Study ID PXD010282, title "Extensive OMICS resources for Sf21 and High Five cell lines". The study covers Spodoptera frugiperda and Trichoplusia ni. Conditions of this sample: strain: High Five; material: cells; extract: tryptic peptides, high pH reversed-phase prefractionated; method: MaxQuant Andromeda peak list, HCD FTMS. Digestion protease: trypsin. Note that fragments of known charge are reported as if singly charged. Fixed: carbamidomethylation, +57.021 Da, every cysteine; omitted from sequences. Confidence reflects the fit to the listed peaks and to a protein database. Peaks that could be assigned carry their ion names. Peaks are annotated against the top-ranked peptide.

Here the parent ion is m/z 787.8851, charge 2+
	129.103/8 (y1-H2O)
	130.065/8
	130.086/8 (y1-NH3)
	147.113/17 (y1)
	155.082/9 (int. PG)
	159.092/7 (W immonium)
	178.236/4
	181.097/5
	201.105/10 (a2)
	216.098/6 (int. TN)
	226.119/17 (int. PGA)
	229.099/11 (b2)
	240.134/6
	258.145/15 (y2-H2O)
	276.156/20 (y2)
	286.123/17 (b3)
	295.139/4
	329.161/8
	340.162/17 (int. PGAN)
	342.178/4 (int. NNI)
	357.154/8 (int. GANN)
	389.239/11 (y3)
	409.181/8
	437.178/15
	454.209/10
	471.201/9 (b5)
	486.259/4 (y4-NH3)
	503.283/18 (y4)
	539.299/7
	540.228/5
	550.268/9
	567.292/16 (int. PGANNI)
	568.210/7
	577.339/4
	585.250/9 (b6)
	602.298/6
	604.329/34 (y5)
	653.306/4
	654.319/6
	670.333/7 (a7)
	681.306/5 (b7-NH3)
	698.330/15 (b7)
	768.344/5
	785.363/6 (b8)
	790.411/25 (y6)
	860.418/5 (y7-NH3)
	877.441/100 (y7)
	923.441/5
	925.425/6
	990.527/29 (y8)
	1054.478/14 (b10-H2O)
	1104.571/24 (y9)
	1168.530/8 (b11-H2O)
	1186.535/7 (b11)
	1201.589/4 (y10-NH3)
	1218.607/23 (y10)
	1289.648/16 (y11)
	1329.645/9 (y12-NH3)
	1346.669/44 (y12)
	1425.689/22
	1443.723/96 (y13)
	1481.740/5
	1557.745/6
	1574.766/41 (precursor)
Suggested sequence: MPGANNISWTNLEK [near certain]
PTMs: none | Elemental formula: C68H107N19O22S | Calculated monoisotopic mass: 1573.7559 Da | Intensity explained: 82% | Bonds covered: 13 of 13 | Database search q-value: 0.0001 | Taxon: Trichoplusia ni | Observed mass: 1573.756 Da | Order not shown by the fragments: none